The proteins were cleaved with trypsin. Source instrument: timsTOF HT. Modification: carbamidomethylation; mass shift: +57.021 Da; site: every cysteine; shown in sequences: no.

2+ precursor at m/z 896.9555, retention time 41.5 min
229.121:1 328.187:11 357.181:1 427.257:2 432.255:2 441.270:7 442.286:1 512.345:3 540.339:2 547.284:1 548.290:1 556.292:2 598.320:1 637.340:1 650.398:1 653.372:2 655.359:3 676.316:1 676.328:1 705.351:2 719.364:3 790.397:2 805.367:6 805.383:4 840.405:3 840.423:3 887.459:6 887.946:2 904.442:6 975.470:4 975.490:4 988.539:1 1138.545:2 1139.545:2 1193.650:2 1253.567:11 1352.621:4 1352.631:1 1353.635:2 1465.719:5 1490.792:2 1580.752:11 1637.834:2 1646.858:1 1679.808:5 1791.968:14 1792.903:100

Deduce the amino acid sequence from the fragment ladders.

The precursor at m/z 896.9555, charge 2+, has a neutral mass of 1791.896 Da.

Beginning at water plus a proton (19.018), read the y ions from the C-terminus:
y 432.255: +413.237 = a gap, not read here
y 547.284: +115.029 = D
y 676.328: +129.044 = E
y 805.367: +129.039 = E
y 904.442: +99.075 = V
y 975.470: +71.028 = A
y 1138.545: +163.075 = Y
y 1253.567: +115.022 = D
y 1352.631: +99.064 = V
y 1465.719: +113.088 = L/I
y 1580.752: +115.033 = D
y 1679.808: +99.056 = V
What remains between the final y ion and the whole peptide (MH+)? 113.10 = L/I

Beginning at a proton (1.007), read the b ions from the N-terminus:
b 328.187: +327.180 = a gap, not read here
b 441.270: +113.083 = L/I
b 540.339: +99.069 = V
b 655.359: +115.020 = D
b 988.539: +333.180 = a gap, not read here

These steps get as far as LVDLVDYAVEED<413.237>, leaving the gaps open. Read L as L or I.

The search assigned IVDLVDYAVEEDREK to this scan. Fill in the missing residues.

REK accounts for the 413.237 gap (calc. 413.239).
Total: 1791.889 Da calculated, 1791.896 Da from the precursor.

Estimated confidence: very strong, 99%
Matched peaks: b3 = 328.19, internal VDLV = 427.26, y3 = 432.26, b4 = 441.27, a5 = 512.35, b5 = 540.34, y4 = 547.28, b6 = 655.36, y5 = 676.33, y6 = 805.37, y14^2+ = 840.41, parent-18^2+ = 887.95, y7 = 904.44, y8 = 975.47, b9 = 988.54, y9 = 1138.55, y9 13C = 1139.55, y10 = 1253.57, y11 = 1352.63, y11 13C = 1353.64, y12 = 1465.72, y13 = 1580.75, y14 = 1679.81, parent = 1792.90